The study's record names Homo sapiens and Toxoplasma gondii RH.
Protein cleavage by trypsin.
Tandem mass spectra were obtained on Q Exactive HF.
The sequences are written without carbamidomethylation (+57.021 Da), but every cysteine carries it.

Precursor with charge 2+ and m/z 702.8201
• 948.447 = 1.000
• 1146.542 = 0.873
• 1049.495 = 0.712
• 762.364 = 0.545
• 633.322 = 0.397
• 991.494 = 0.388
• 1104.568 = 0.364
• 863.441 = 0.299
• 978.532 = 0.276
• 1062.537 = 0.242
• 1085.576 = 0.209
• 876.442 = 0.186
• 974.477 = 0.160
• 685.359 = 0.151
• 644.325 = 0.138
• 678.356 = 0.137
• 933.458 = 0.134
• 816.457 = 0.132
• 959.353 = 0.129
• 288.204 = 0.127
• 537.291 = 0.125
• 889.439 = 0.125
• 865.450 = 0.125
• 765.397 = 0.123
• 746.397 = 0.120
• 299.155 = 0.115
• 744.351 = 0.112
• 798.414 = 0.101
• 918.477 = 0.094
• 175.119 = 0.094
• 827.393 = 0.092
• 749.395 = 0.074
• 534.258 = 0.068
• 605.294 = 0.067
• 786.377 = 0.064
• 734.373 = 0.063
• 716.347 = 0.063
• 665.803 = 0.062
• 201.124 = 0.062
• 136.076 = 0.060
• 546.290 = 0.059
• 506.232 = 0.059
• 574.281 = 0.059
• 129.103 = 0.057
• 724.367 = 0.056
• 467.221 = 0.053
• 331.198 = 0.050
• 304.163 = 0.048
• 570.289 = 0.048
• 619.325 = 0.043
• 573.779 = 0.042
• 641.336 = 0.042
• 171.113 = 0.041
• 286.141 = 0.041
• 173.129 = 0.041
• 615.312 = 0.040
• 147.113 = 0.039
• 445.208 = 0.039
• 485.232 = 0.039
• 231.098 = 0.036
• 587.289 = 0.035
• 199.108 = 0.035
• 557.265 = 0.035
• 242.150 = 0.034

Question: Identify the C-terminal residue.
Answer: The residue is arginine (R).

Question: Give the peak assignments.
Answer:
mz,ion
175.12,y1
304.16,y2
546.29,y4
633.32,y5
762.36,y6
948.45,y7
1049.50,y8
1146.54,y9
573.78,y9^2+
615.31,y5-H2O
744.35,y6-H2O
231.10,a2
171.11,int PT-CO
173.13,int SL-CO
199.11,int PT
201.12,int SL
574.28,y9^2+ 13C

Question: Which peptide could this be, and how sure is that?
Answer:
  EEPTWESLEER - 99%

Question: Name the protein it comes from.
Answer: Protein kinase (Incomplete catalytic triad) (BN1205_021530, B6KDU5, Toxoplasma gondii), residues 21 to 31.